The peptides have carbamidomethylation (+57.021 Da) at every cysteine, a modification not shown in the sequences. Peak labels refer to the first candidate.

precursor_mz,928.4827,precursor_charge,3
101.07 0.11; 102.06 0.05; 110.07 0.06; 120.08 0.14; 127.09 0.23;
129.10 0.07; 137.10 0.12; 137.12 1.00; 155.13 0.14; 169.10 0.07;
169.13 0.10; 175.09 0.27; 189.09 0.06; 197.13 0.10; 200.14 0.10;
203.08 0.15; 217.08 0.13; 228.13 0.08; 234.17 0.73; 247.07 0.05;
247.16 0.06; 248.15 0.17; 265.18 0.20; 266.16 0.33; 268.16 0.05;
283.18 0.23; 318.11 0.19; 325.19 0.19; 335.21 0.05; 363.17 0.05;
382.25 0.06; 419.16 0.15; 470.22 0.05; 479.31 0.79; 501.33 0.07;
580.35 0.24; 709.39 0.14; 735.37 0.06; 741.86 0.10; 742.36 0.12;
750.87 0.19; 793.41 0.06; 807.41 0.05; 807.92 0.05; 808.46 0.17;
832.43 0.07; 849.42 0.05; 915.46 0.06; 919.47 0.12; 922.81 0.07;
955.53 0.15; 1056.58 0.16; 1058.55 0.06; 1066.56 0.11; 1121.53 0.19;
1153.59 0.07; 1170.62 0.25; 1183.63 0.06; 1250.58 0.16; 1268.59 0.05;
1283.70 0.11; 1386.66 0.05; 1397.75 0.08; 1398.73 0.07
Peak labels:
m/z 101.07: imm Q
m/z 102.06: imm E
m/z 120.08: imm F
m/z 137.12: y1-18
m/z 155.13: y1
m/z 169.10: internal PA
m/z 169.13: internal PV-28
m/z 175.09: a2
m/z 189.09: internal DT-28
m/z 197.13: internal PV
m/z 200.14: internal NI-28
m/z 203.08: b2
m/z 217.08: internal DT
m/z 228.13: internal NI
m/z 234.17: internal PK[+8.0142]
m/z 247.07: internal MD
m/z 265.18: y2-18
m/z 266.16: y2-17
m/z 268.16: internal PAV
m/z 283.18: y2
m/z 318.11: b3
m/z 325.19: internal PVQ
m/z 382.25: y3
m/z 419.16: b4
m/z 470.22: internal PAVSD
m/z 479.31: y4
m/z 501.33: internal PK[+8.0142]PAV
m/z 580.35: y5
m/z 709.39: y6
m/z 741.86: b14-18^2+
m/z 742.36: b14-17^2+
m/z 750.87: b14^2+
m/z 807.41: b15^2+
m/z 808.46: y7
m/z 919.47: b9
m/z 922.81: p-17^3+
m/z 955.53: y8
m/z 1056.58: y9
m/z 1066.56: y19^2+
m/z 1121.53: b11
m/z 1153.59: y10-17
m/z 1170.62: y10
m/z 1250.58: b12
m/z 1283.70: y11
m/z 1397.75: y12
Leading candidate: AMDTPK[+8.0142]PAVSDEK[+8.0142]NINTFVETPVQK[+8.0142] (99%)
Chemical formula: C102[13C]18H195N25[15N]6O41S; Calculated monoisotopic mass: 2782.4273 Da; Intensity explained: 85%; Backbone bonds with an ion: 19 of 24; Source protein: Proliferation marker protein Ki-67 (MKI67, P46013); Protein's organism: Homo sapiens

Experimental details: In terms of species, the sample is from Homo sapiens. Conditions of this sample: strain: HEK293T; material: nuclear extract pull-down; extract: mononucleosome pull-down, in-gel digest; bait: H2AK119ub1 mononucleosome and unmodified H2A mononucleosome mixed. Proteolysis: trypsin. MS instrument: Q Exactive | fragmentation: HCD.